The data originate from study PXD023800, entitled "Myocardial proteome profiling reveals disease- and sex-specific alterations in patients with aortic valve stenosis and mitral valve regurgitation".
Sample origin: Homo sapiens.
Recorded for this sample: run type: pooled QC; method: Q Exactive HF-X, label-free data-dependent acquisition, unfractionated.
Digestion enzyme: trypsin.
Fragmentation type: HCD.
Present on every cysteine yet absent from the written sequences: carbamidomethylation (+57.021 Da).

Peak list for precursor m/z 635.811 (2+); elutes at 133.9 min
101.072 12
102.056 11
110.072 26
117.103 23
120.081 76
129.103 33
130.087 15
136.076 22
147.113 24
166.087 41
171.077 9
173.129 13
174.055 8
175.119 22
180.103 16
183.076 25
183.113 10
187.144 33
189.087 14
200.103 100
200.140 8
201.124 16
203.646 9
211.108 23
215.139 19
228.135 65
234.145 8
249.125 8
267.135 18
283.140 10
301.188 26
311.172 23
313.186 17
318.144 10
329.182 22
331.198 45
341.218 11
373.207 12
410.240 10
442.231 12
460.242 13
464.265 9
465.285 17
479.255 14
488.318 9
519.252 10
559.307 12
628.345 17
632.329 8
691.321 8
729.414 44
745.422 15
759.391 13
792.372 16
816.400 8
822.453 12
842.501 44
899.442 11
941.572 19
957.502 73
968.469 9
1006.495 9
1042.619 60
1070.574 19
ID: TILHYMGTSTF (very likely)
Calculated monoisotopic mass: 1269.6064 Da; Explained intensity: 23%; Backbone bonds with an ion: 7 of 10; Taxon: Homo sapiens; Cleavage: one end was not made by the enzyme
Interpreted peaks:
110.072  immonium H
120.081  immonium F
136.076  immonium Y
166.087  y1
187.144  a2
215.139  b2
249.125  y2-H2O
267.135  y2
465.285  b4
628.345  b5
759.391  b6
816.400  b7
899.442  b8-H2O